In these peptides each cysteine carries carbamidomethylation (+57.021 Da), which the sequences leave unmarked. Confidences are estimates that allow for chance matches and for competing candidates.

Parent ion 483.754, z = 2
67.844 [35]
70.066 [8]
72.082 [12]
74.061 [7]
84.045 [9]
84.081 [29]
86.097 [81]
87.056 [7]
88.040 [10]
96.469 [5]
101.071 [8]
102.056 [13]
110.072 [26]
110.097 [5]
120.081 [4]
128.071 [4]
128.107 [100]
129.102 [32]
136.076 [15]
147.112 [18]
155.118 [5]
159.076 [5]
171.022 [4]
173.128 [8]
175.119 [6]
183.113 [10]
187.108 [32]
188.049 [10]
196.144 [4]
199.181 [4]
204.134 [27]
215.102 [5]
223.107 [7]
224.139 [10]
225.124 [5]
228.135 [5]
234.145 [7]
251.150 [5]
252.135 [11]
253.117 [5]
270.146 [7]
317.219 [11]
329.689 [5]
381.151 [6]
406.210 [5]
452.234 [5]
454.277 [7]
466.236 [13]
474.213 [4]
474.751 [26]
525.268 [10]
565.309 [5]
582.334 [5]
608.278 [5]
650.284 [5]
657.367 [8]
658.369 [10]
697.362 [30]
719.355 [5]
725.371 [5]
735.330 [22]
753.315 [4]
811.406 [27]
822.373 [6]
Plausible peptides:
- [Acetyl]-LNDQHLGK (leaning, 80%)
Interpreted peaks: [(147.112, "y1"), (204.134, "y2"), (317.219, "y3"), (454.277, "y4"), (582.334, "y5"), (697.362, "y6"), (811.406, "y7"), (406.210, "y7++"), (270.146, "b2"), (650.284, "b5"), (129.102, "y1-H2O"), (187.108, "y2-NH3"), (565.309, "y5-NH3"), (252.135, "b2-H2O"), (253.117, "b2-NH3"), (128.107, "a1"), (474.751, "p-H2O++"), (251.150, "internal HL"), (381.151, "internal DQH"), (84.045, "imm(Q-NH3)"), (84.081, "imm(K-NH3)"), (86.097, "imm(L/I)"), (87.056, "imm(N)"), (88.040, "imm(D)"), (101.071, "imm(Q)"), (110.072, "imm(H)")]

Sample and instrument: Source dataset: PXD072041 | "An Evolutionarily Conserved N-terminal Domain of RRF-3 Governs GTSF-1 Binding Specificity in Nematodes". The study covers Caenorhabditis briggsae and Pristionchus pacificus. Sample details: material: whole animals (gravid adults); genotype: wild type; treatment: IgG control (rabbit IgG); time: adult; extract: immunoprecipitation. Protein digestion was performed with trypsin. Acquired on Q Exactive Plus with HCD.